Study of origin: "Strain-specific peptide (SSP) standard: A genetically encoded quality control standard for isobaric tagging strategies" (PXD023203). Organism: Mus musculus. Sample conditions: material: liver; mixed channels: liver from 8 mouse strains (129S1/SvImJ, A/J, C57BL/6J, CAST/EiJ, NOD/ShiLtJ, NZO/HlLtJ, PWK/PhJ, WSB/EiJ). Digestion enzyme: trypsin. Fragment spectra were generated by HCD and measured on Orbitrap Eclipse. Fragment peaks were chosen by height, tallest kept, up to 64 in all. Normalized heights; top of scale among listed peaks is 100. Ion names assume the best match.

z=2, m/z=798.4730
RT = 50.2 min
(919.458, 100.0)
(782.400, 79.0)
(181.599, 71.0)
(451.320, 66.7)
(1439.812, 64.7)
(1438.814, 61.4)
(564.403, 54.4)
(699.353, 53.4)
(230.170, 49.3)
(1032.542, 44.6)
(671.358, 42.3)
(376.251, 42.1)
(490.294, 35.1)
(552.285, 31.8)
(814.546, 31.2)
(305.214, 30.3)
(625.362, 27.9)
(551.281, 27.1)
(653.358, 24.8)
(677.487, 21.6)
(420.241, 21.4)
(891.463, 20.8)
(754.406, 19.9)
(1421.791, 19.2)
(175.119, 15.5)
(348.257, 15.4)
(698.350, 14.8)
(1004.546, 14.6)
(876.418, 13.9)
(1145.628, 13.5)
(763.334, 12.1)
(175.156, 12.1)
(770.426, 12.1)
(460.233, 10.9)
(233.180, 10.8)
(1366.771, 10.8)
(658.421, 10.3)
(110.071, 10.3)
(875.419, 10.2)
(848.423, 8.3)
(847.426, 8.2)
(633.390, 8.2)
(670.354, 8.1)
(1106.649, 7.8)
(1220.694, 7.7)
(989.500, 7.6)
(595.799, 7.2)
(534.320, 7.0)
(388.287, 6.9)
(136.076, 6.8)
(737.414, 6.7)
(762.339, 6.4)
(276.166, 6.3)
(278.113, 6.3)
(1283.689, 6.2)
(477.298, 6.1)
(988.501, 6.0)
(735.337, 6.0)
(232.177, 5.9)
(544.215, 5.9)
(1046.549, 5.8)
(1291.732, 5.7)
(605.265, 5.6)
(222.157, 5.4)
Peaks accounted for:
ion	m/z
imm H	110.07
imm Y	136.08
int. NY	278.11
intact tag	305.21
a1+	348.26
b1+	376.25
y1+	451.32
b5++	460.23
b2+	490.29
int. NYEH	544.22
y2+	564.40
a3+	625.36
b3+	653.36
y3+	677.49
a4+	754.41
b4+	782.40
y4+	814.55
a5+	891.46
b5+	919.46
a6+	1004.55
b6+	1032.54
y6+	1106.65
b7+	1145.63
y7+	1220.69
Candidate peptides:
- [+304.2071]-ANYEHIIK[+304.2071]	0.99
Modifications: a TMTpro tag on the N-terminus and a TMTpro tag on K8
Formula: C61[13C]14H120N14[15N]4O19
Calculated monoisotopic mass: 1594.9328 Da
Share of listed intensity explained: 50%
Cleavages seen: 7 of 7
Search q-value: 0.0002
Taxon: Mus musculus
Measured neutral mass: 1594.931 Da
Order taken from the database: none